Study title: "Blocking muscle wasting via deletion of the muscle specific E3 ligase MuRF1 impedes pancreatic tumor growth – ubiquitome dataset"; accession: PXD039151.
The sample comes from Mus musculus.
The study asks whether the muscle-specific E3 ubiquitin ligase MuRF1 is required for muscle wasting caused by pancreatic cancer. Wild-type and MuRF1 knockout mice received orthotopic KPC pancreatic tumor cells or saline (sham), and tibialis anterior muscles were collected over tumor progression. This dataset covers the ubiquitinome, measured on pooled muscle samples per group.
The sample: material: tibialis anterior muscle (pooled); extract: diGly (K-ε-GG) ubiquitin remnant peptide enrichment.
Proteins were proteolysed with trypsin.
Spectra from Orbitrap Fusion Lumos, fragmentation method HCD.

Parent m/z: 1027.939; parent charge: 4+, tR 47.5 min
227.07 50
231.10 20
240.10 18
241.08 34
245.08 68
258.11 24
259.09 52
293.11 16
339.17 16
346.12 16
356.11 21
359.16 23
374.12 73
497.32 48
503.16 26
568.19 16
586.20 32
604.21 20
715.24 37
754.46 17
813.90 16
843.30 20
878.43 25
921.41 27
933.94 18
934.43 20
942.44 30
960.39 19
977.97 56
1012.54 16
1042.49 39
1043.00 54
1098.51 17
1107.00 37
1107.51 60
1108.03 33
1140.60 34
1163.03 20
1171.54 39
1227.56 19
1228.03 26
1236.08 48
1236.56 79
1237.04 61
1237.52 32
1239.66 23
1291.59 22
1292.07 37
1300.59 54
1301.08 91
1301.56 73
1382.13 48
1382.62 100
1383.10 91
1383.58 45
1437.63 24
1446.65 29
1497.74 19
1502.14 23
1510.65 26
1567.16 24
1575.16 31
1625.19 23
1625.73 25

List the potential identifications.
{"(ac)-SDEETEQVEEQYEEEEEAQEEEEVQEEEKPRPK": 0.99}

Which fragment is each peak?
227.07	b2-18
231.10	int(ET)
240.10	int(EQ-18)
241.08	int(EE-18)
245.08	b2
258.11	int(EQ)
259.09	int(EE)
293.11	int(YE)
346.12	a3
356.11	b3-18
359.16	int(TEQ)
374.12	b3
497.32	y4
503.16	b4
586.20	b5-18
604.21	b5
715.24	b6-18
754.46	y6
813.90	y13^2
843.30	b7-18
878.43	y14^2
933.94	y15-17^2
942.44	y15^2
960.39	b8
977.97	y16^2
1012.54	y8
1042.49	y17^2
1043.00	y17^2 isotope
1098.51	y18-17^2
1107.00	y18^2
1107.51	y18^2 isotope
1140.60	y9
1163.03	y19-17^2
1171.54	y19^2
1227.56	y20-17^2
1236.08	y20^2
1239.66	y10
1291.59	y21-18^2
1292.07	y21-17^2
1300.59	y21^2
1382.13	y22^2
1437.63	y23-17^2
1497.74	y12
1502.14	y24-17^2
1510.65	y24^2
1575.16	y25^2

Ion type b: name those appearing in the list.
b2, b3, b4, b5 and b8.

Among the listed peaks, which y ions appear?
y4, y6, y8, y9, y10, y12, y13, y14, y15, y16, y17, y18, y19, y20, y21, y22, y24 and y25.

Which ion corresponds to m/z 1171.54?
Assignment for m/z 1171.54: y19^2, i.e. the last 19 residues (EEEAQEEEEVQEEEKPRPK), charge 2+.